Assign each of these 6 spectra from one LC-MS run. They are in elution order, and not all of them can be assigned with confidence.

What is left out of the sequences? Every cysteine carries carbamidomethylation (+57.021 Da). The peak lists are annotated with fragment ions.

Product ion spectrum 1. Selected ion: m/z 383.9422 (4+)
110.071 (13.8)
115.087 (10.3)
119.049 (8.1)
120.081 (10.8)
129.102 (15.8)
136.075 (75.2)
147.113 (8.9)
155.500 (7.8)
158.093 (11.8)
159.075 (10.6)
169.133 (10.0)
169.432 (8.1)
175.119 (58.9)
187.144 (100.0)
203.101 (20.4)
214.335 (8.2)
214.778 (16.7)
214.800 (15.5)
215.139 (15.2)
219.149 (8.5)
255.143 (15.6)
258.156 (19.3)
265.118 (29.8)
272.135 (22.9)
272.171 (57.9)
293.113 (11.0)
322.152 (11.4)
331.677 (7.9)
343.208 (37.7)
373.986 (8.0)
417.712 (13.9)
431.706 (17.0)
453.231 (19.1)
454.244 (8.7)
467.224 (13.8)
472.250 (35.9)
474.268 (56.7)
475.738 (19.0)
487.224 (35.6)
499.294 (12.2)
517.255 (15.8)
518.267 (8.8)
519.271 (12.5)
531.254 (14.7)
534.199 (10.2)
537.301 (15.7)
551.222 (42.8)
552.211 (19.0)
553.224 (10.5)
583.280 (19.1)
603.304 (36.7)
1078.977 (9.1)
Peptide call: no confident match

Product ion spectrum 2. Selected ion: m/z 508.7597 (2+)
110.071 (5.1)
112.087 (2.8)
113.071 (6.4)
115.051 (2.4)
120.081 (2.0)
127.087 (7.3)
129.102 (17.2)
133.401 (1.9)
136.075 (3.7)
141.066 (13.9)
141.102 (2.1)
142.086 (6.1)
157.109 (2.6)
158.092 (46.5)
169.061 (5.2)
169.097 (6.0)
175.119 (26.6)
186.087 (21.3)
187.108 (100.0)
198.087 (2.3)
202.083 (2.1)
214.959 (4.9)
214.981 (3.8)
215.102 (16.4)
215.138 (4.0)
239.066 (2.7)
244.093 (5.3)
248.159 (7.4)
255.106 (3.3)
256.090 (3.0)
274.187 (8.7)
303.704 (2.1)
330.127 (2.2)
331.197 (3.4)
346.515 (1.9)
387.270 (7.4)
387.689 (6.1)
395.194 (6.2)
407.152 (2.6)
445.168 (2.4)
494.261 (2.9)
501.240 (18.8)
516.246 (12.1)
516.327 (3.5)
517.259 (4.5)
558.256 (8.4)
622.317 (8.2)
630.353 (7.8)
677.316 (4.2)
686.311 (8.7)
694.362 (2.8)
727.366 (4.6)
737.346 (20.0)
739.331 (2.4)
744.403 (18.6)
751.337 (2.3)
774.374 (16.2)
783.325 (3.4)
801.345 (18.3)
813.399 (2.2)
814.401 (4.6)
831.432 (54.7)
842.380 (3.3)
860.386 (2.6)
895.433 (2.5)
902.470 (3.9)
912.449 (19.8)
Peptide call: no reliable match

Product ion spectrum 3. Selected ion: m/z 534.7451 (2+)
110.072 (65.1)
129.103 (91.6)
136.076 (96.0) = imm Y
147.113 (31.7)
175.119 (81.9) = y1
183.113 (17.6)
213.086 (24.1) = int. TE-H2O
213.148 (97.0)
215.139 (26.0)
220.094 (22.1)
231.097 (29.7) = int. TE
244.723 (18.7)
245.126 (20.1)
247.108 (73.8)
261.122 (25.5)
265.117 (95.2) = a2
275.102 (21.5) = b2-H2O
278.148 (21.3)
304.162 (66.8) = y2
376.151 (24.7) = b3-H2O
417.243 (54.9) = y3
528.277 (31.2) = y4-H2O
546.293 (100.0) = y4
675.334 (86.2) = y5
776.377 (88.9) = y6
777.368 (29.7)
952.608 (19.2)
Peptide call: EYTEEIER (strong)
Calculated mass: 1067.4771 Da | Share of listed intensity explained: 59%

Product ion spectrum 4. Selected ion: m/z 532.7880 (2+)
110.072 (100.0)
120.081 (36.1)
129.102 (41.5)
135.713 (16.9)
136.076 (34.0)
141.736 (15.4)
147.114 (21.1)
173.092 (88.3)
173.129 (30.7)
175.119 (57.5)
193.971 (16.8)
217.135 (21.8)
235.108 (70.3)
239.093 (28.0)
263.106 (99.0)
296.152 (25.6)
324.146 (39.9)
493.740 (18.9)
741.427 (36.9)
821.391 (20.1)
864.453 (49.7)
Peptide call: not identified

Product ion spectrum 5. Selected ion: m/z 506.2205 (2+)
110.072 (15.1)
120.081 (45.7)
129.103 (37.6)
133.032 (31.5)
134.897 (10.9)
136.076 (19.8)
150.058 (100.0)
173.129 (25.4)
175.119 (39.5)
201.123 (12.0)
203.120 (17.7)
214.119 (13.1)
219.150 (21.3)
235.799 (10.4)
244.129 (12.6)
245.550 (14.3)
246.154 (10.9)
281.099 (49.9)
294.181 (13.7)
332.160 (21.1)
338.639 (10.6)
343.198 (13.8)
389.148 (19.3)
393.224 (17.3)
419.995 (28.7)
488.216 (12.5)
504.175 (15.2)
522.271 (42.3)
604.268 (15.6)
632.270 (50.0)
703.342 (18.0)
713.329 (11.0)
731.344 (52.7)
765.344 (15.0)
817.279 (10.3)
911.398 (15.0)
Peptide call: no peptide assigned

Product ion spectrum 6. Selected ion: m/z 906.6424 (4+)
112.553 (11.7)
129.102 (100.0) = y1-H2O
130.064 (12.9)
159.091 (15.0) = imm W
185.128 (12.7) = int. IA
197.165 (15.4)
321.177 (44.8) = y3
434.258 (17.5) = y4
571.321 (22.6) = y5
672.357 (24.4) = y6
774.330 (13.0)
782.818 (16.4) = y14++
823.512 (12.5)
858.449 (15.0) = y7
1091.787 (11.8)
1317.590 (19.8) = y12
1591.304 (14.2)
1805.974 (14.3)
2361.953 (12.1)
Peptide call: KIALESEGRPEEQM(ox)ESDNCSGGDDDWTHLSSK (weak)

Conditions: The sample was taken from Homo sapiens. Conditions of this sample: material: nuclear extract; genotype: doxycycline-inducible 3xFlag-VCX3A; extract: anti-Flag immunoprecipitate. Protease for the digest: trypsin. Fragment spectra were generated by HCD and measured on Q Exactive HF.